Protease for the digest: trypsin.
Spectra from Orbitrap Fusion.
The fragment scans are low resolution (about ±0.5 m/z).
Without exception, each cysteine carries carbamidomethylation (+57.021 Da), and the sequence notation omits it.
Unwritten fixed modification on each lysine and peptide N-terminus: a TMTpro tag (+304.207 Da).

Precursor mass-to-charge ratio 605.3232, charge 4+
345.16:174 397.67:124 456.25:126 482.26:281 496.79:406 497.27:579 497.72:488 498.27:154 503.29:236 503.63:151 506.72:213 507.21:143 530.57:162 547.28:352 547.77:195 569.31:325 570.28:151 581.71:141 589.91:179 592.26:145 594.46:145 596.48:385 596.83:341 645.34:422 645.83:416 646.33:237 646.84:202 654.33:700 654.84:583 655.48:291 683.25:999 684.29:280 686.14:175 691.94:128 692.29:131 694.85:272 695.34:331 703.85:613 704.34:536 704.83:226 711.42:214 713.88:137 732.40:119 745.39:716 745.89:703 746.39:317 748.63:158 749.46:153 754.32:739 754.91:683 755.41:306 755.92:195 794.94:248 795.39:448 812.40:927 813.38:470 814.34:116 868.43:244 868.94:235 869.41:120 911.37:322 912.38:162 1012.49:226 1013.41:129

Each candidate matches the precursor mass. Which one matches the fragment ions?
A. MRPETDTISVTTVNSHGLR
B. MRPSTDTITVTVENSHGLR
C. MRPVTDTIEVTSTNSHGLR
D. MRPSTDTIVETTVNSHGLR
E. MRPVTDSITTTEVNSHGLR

Option B: MRPSTDTITVTVENSHGLR. Matched fragment ions of the b and y series: 9 for A, 20 for B, 9 for C, 12 for D and 15 for E.

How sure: almost certain, 99%
Assigned peaks: 345.16 y3+; 456.25 y8++; 482.26 y4+; 496.79 b6++; 506.72 y9++; 569.31 y5+; 570.28 y5+ iso1; 592.26 b2+; 654.33 b9++; 683.25 y6+; 684.29 y6+ iso1; 703.85 b10++; 713.88 y13++; 754.32 b11++; 812.40 y7+; 813.38 y7+ iso1; 868.43 b13++; 911.37 y8+; 912.38 y8+ iso1; 1012.49 y9+; 1013.41 y9+ iso1